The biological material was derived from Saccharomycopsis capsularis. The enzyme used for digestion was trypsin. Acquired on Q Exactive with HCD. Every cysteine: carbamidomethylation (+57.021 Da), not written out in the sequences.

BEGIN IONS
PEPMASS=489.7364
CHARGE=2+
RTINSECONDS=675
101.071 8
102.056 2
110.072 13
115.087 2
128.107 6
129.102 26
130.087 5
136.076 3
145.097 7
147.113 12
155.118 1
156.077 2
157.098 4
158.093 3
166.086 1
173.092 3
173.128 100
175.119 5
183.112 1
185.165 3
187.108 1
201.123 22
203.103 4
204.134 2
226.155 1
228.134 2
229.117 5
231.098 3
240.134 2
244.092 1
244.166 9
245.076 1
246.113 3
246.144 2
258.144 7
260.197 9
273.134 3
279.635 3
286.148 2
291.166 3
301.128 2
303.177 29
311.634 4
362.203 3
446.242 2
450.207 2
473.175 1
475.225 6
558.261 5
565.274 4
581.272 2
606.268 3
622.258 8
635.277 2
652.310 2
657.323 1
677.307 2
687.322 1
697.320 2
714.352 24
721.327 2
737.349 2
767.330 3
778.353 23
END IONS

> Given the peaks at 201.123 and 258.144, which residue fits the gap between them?
Measured gap 57.021 versus residue mass 57.021: a match to glycine (G).

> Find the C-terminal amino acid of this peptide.
That is arginine (R).

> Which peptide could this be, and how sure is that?
TVGVM(ox)GDQR (99%)

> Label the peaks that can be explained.
173.128,a2+
303.177,y2+
129.102,int VG-CO
714.352,y7-CH4SO+
778.353,y7+
201.123,b2+
622.258,y5+
101.071,Q immonium
258.144,b3+
475.225,y4+
558.261,y5-CH4SO+
175.119,y1+
157.098,int VG
311.634,y5++
279.635,y5-CH4SO++
158.093,y1-NH3+
286.148,y2-NH3+
721.327,y6+
240.134,b3-H2O+
183.112,b2-H2O+
244.092,int DQ

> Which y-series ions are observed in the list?
y1, y2, y4, y5, y6 and y7.

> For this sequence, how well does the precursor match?
The computed m/z is 489.7373; the error is therefore -1.8 ppm.